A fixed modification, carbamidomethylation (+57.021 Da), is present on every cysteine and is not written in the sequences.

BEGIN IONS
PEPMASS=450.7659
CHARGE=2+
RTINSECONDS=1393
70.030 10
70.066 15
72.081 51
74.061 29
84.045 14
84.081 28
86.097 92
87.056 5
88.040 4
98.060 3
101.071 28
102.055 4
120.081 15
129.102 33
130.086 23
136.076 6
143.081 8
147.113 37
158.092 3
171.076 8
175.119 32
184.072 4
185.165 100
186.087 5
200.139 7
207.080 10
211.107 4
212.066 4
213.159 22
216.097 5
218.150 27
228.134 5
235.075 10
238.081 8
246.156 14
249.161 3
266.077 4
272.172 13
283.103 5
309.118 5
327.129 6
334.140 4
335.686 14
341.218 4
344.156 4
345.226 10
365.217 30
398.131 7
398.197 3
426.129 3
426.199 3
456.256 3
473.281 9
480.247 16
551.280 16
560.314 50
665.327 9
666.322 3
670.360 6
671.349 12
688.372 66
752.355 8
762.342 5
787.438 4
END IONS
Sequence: LVQSQVAR, 0.99
Elemental formula: C38H69N13O12
Theoretical neutral mass: 899.5189 Da
Precursor error: -1.8 ppm
Protein match: Lipase maturation factor 2 (LMF2, Q9BU23)
Order taken from the database: none
Fragment assignments:
72.081 imm V
84.045 imm Q-17
86.097 imm L/I
101.071 imm Q
158.092 y1-17
175.119 y1
185.165 a2
200.139 int VQ-28
213.159 b2
216.097 int QS
228.134 int VQ
246.156 y2
335.686 y6-18(2+)
341.218 b3
344.156 int QSQ
345.226 y3
456.256 y4-17
473.281 y4
560.314 y5
670.360 y6-18
671.349 y6-17
688.372 y6
787.438 y7
Probable second peptide in the scan: M(ox)SNADFAK/2 at m/z 450.20, with y1 147.113, y2 218.150, b2 235.075, y3 365.217, y4 480.247, y5 551.280, y6 665.327, y7 752.355

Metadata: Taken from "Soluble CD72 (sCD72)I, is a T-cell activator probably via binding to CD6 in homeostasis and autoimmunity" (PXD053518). The sample analysed here came from Homo sapiens. Sample details: material: activated CD4+ T cells; clinical group: healthy; extract: anti-V5 immunoprecipitation, in-gel tryptic digest. Digestion enzyme: trypsin. Instrument: Q Exactive HF; fragmentation: HCD.